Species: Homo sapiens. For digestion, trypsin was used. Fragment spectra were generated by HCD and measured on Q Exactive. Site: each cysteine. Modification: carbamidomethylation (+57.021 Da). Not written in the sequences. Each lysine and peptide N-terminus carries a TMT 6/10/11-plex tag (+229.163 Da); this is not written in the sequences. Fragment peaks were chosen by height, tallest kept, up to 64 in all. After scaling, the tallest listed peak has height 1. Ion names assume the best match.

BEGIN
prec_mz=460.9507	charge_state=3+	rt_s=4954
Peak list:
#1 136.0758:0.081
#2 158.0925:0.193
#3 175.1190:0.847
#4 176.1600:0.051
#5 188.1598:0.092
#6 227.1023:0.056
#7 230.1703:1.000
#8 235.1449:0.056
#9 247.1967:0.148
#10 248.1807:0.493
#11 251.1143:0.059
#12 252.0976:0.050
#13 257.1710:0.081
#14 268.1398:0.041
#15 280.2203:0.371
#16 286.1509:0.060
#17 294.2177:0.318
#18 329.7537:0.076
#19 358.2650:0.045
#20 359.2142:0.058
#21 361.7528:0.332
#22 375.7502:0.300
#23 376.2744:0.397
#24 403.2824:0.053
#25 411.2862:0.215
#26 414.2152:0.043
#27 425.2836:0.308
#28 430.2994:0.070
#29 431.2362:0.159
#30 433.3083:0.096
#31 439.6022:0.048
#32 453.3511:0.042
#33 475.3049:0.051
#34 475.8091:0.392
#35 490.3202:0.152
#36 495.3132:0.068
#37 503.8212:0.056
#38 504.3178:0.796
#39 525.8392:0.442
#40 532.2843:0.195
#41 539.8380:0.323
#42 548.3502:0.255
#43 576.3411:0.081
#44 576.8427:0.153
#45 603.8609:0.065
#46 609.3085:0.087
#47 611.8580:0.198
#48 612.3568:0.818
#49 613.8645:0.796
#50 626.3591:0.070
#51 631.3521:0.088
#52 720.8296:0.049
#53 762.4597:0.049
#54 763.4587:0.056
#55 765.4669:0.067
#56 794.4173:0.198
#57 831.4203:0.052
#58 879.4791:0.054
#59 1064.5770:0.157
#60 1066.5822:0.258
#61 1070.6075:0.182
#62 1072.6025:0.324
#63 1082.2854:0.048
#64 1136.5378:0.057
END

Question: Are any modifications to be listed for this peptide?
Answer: No modifications to list.

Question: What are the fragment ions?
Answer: y1 at 175.1190, y4 at 431.2362, y5 at 532.2843, y6 at 631.3521, y7 at 794.4173, b1 2+ at 294.2177, b2 2+ at 375.7502, b3 2+ at 425.2836, b4 2+ at 475.8091, b5 2+ at 504.3178, b6 2+ at 539.8380, b7 2+ at 603.8609, y1-NH3 at 158.0925, y2-NH3 at 286.1509, b5-H2O 2+ at 495.3132, imm Y at 136.0758, tag ion at 230.1703

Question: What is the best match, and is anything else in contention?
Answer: KYVTGAQR 99%

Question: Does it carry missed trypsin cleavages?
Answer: Missed after K1; count 1.